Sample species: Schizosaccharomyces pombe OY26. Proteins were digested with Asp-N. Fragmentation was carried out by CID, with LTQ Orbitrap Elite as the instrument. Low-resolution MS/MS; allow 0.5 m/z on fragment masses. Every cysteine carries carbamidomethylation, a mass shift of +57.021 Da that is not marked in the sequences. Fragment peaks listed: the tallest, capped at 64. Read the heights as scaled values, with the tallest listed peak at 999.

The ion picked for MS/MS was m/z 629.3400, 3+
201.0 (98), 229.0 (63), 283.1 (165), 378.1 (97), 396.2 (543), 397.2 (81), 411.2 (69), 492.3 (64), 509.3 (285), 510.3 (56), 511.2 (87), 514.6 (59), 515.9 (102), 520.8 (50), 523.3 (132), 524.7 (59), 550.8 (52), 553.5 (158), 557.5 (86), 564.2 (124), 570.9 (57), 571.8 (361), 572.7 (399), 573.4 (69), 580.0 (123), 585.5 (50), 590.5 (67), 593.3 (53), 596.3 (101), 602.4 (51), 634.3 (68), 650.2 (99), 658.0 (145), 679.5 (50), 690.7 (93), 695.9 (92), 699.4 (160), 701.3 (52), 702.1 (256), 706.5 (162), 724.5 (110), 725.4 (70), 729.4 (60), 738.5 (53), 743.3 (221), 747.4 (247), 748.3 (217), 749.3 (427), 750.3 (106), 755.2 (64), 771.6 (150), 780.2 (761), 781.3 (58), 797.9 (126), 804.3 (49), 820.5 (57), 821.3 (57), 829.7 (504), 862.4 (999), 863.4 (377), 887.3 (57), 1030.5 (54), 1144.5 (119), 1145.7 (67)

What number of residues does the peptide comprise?
Its length is 16 residues.

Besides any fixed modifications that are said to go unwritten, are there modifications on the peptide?
Affirmative: oxidation on M10.

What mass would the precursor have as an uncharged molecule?
1884.998 Da. Working: subtract the proton mass 1.00728 from the m/z, then multiply by 3.

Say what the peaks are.
y(3)+ at 411.2, y(5)+ at 596.3, y(6)+ at 724.5, y(10)++ at 571.8, y(11)++ at 650.2, y(12)++ at 706.5, y(13)++ at 780.2, y(14)++ at 829.7, y(14)+++ at 553.5, b(2)+ at 229.0, b(13)++ at 738.5, y(14)-H2O++ at 820.5, b(13)-H2O++ at 729.4, a(2)+ at 201.0

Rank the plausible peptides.
1. DLVFLRGLTM[Oxidation]QNAVHR - 99%

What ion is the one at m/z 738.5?
Peak at m/z 738.5, assigned b(13)++: the first 13 residues (DLVFLRGLTMQNA), charge 2+.

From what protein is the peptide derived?
Fatty acid synthase subunit beta (fas1, Q9UUG0), residues 1849 to 1864.